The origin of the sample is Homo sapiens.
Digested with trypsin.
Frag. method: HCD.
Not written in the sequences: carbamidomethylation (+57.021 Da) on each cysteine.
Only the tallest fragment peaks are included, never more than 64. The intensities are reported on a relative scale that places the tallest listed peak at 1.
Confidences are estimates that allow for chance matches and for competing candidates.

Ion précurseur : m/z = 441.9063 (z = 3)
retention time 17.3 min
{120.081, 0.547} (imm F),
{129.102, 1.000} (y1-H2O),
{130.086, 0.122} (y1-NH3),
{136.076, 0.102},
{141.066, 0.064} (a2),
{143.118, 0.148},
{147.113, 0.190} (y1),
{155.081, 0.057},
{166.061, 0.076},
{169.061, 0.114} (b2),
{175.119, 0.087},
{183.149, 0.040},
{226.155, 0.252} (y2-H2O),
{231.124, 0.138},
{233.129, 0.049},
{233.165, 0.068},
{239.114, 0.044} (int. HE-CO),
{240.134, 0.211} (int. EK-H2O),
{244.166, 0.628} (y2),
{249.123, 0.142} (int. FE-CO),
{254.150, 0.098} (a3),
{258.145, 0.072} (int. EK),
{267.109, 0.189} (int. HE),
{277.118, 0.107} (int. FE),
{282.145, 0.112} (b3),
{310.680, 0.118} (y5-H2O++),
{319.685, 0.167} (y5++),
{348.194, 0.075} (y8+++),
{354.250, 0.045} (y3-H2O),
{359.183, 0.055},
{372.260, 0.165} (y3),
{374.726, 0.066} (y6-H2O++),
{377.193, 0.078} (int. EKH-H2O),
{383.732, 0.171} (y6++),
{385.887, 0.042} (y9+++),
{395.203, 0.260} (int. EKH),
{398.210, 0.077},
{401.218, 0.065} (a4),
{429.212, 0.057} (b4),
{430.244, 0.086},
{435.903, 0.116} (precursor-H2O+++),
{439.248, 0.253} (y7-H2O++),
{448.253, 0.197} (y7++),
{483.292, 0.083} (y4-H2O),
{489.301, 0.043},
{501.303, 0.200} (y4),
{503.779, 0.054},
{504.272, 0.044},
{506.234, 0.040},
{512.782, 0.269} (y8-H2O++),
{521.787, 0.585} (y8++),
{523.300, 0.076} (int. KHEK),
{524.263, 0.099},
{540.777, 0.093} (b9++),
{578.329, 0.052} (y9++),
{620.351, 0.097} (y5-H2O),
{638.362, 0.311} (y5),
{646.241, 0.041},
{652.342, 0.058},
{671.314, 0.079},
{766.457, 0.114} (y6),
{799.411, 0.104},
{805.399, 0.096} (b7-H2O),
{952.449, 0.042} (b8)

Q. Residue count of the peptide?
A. Peptide length = 11 residues.

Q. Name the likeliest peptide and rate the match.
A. [Gln->pyro-Glu]-QGLFEKHEKPK, near certain